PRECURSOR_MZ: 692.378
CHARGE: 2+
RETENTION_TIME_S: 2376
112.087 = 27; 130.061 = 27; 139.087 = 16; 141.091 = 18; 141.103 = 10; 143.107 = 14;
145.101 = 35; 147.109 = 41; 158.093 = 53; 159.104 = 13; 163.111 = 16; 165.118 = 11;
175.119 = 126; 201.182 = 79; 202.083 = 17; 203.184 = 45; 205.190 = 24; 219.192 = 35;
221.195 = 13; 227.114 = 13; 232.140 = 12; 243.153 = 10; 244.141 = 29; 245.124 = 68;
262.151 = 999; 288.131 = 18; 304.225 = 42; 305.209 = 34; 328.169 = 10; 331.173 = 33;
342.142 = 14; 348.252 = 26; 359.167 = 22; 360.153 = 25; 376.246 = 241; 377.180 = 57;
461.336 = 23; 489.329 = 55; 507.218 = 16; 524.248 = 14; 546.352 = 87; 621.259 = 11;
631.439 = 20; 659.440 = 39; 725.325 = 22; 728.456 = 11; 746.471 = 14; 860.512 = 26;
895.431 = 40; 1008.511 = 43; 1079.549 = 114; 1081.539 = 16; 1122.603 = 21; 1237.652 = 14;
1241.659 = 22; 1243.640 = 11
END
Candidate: (+304.21)-ALGLSNFN(+0.98)SR
Match confidence: confident, 99%
Also possible: none
Modified residues: an iTRAQ 8-plex tag on the N-terminus and deamidation on N8
Chemical formula: C53[13C]7H98N17[15N]O19
Monoisotopic mass: 1382.7461 Da
Explained intensity: 73%
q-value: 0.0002
Stretches of unproven order: none
Ions assigned:
112.087	R-NH3 immonium
158.093	y1-NH3
175.119	y1
202.083	SN internal
244.141	y2-H2O
245.124	y2-NH3
262.151	y2
348.252	a1
359.167	y3-H2O
360.153	y3-NH3
376.246	b1
377.180	y3
461.336	a2
489.329	b2
507.218	y4-NH3
524.248	y4
546.352	b3
621.259	y5-NH3
659.440	b4
725.325	y6
728.456	b5-H2O
746.471	b5
860.512	b6
895.431	y8
1008.511	y9
1122.603	b8

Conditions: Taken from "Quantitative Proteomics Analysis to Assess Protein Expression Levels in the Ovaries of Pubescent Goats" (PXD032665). Organism of origin: Capra hircus. The sample: strain: Anhui white goat; material: ovary; itraq mix: prepubertal and pubertal ovaries. Proteins were cut into peptides with trypsin. Acquisition instrument: Q Exactive HF.